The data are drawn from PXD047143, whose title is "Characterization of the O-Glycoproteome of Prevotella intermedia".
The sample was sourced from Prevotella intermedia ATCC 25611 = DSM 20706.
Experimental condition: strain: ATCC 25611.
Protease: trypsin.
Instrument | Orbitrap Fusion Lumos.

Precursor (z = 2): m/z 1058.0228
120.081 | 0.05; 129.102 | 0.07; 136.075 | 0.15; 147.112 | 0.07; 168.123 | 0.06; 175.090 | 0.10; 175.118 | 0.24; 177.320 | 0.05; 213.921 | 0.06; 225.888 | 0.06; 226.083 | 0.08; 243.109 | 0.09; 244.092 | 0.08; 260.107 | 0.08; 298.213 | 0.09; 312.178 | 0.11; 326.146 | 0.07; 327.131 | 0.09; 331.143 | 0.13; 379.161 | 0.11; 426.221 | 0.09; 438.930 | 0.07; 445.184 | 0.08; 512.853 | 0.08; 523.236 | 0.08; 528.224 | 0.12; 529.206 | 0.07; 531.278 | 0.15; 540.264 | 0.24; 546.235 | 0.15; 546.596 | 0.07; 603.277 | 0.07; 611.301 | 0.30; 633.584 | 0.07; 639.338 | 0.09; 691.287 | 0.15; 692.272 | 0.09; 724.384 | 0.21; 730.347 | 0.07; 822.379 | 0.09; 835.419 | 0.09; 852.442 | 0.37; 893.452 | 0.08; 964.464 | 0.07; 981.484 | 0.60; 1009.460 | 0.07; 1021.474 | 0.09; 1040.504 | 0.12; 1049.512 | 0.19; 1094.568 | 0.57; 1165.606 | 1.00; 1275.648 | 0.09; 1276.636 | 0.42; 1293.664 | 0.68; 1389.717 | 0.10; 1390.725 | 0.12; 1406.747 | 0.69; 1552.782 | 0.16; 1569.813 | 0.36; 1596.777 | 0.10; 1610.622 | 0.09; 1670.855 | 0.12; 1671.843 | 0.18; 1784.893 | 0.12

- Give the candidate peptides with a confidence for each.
  AMQNTYLQALEQLANNHR
Confidence: 0.99

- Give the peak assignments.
  y1 at 175.118; y2 at 312.178; y3 at 426.221; y4 at 540.264; y5 at 611.301; y6 at 724.384; y7 at 852.442; y8 at 981.484; y9 at 1094.568; y10 at 1165.606; y11 at 1293.664; y12 at 1406.747; y13 at 1569.813; y14 at 1670.855; y15 at 1784.893; b3 at 331.143; b4 at 445.184; b5 at 546.235; b7 at 822.379; b9 at 1021.474; y4-NH3 at 523.236; y7-NH3 at 835.419; y8-NH3 at 964.464; y11-H2O at 1275.648; y11-NH3 at 1276.636; y12-NH3 at 1389.717; y13-NH3 at 1552.782; b5-H2O at 528.224; b5-NH3 at 529.206; b6-H2O at 691.287; b6-NH3 at 692.272; a2 at 175.090; precursor-NH3^2+ at 1049.512; internal QN at 243.109; internal MQ at 260.107; internal NTY at 379.161; immonium Y at 136.075; y12-NH3 iso1 at 1390.725

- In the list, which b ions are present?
  b3, b4, b5, b7 and b9.